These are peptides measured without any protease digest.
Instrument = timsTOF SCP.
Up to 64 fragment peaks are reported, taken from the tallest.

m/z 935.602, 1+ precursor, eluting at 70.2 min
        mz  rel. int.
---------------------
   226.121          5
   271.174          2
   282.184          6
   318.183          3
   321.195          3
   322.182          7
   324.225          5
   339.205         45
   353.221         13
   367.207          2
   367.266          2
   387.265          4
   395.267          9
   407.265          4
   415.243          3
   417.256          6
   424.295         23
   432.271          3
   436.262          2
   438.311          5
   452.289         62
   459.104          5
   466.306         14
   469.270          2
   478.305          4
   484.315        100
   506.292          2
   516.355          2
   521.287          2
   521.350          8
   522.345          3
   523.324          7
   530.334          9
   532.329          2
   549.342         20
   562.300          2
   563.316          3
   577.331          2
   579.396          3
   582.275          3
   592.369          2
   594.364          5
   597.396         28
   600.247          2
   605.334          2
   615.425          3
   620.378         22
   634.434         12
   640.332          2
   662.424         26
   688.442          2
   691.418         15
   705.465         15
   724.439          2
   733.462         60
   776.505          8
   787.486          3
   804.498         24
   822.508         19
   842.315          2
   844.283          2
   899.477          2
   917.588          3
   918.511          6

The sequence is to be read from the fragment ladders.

In neutral form, the 1+ precursor at m/z 935.602 has a mass of 934.595 Da.

y ladder, starting at 19.018 for water plus a proton, read from the C-terminus:
y? 387.265: +368.247 = a gap, not read here
y? 484.315: +97.050 = P
y? 597.396: +113.081 = L/I
y? 822.508: +225.112 = a gap that may be P + Q (this step gives no order)
MH+ exceeds the last y ion by 113.09, corresponding to L/I

b ions in order from the N-terminus, measured from a proton (1.007):
b? 339.205: +338.198 = a gap, not read here
b? 452.289: +113.084 = L/I
b? 549.342: +97.053 = P
b? 662.424: +113.082 = L/I
b? 733.462: +71.038 = A
b? 804.498: +71.036 = A
From the last b ion to the whole peptide (MH+, less water): 113.09 = L/I

The steps fix L<225.112>LPLAAL, where a mass stands for residues that they leave open. L = Leu or Ile.

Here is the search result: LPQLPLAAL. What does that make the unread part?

- PQ: calculated 225.111, observed 225.112
Total: 934.585 Da calculated, 934.595 Da from the precursor.

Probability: 99%
Interpreted peaks: 387.27 y4, 484.32 y5 +P, 597.40 y6 +L, 822.51 y8 +PQ, 339.21 b3 +LPQ, 452.29 b4 +L, 549.34 b5 +P, 662.42 b6 +L, 733.46 b7 +A, 804.50 b8 +A, 787.49 b8-NH3, 424.30 a4, 521.35 a5, 634.43 a6, 705.47 a7, 776.51 a8, 917.59 prec-H2O, 226.12 PQ internal, 282.18 PLA internal, 324.23 LPL internal, 353.22 PLAA internal, 395.27 LPLA internal, 436.26 PQLP internal, 620.38 PQLPLA internal, 522.35 a5 isotope